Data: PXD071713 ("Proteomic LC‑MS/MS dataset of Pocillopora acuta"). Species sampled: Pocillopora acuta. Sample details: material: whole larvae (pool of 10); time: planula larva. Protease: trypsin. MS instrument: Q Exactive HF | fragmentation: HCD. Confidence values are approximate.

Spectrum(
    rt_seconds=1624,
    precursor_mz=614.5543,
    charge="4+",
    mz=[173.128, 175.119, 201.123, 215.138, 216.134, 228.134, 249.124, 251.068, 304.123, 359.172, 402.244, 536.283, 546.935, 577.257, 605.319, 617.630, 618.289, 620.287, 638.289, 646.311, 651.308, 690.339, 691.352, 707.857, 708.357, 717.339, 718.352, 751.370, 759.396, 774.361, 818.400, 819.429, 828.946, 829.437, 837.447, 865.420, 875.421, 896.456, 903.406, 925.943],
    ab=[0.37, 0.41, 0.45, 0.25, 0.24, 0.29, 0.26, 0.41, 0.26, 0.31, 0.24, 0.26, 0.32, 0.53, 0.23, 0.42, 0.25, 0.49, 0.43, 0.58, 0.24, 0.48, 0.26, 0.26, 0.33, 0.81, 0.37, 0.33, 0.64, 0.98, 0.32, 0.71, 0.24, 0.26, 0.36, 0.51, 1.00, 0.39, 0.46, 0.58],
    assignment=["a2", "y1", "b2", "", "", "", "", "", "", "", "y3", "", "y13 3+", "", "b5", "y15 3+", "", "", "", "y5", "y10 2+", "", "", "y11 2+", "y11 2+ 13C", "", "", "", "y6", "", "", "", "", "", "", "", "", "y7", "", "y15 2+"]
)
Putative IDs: {"LSKFEPDSHLNYQHLEDNIR": "99%"}
Molecular formula: C108H163N31O35
Theoretical neutral mass: 2454.1928 Da
Mass error: -1.9 ppm
Explained intensity: 33%
Precursor neutral mass: 2454.188 Da
Order taken from the database: L1-S2, K3-E5, P6-D7, S8-H9, N11-Q13, E16-D17, N18-I19